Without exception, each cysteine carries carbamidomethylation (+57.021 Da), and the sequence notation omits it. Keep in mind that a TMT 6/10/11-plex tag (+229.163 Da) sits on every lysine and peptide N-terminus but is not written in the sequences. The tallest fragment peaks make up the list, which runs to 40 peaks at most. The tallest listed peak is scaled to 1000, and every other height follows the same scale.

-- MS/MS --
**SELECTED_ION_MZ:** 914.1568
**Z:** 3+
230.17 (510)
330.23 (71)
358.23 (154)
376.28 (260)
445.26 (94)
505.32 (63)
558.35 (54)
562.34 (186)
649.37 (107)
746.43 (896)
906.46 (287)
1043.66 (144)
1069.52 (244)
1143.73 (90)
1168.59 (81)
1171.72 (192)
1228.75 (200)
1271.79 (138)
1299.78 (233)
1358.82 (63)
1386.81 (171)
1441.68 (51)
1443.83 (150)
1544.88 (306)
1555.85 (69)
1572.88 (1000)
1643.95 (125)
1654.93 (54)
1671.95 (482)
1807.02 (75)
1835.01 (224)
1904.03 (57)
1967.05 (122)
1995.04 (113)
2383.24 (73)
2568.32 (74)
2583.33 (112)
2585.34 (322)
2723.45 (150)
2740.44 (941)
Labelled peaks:
* 230.17 = whole tag
* 330.23 = a1
* 358.23 = b1
* 376.28 = y1
* 445.26 = b2
* 505.32 = y2
* 558.35 = b3
* 562.34 = y3
* 649.37 = y4
* 746.43 = y5
* 906.46 = y6
* 1043.66 = b5
* 1069.52 = y7
* 1143.73 = a6
* 1168.59 = y8
* 1171.72 = b6
* 1228.75 = b7
* 1271.79 = a8
* 1299.78 = b8
* 1358.82 = a9
* 1386.81 = b9
* 1441.68 = y11
* 1443.83 = b10
* 1544.88 = a11
* 1555.85 = b11-NH3
* 1572.88 = b11
* 1643.95 = a12
* 1654.93 = b12-NH3
* 1671.95 = b12
* 1807.02 = a13
* 1835.01 = b13
* 1967.05 = a14
* 1995.04 = b14
* 2383.24 = y18
* 2740.44 = precursor
Sequence: QSIKQQGASGEVYCPSGEK
Confidence: 0.99
Mods: only the fixed ones | Bonds covered: 17 of 18 | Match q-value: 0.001 | Neutral mass: 2739.449 Da | Stretches of unproven order: K4-Q5

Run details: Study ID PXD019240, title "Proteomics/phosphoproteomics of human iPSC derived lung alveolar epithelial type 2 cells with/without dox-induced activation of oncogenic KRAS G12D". Organism(s): Homo sapiens. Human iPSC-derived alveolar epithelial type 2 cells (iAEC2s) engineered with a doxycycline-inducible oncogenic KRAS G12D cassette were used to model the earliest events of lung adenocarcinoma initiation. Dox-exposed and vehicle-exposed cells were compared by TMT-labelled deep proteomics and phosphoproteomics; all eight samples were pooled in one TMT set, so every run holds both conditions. The sample: strain: iPSC line with NKX2-1 GFP and SFTPC tdTomato reporters; material: iPSC-derived alveolar epithelial type 2 cells; genotype: doxycycline-inducible KRAS G12D in AAVS1; extract: whole proteome; tmt mix: doxycycline vs vehicle. Digestion enzyme: trypsin. Data acquired on Q Exactive HF-X. Charge deconvolution was applied to those fragments whose charge was readable.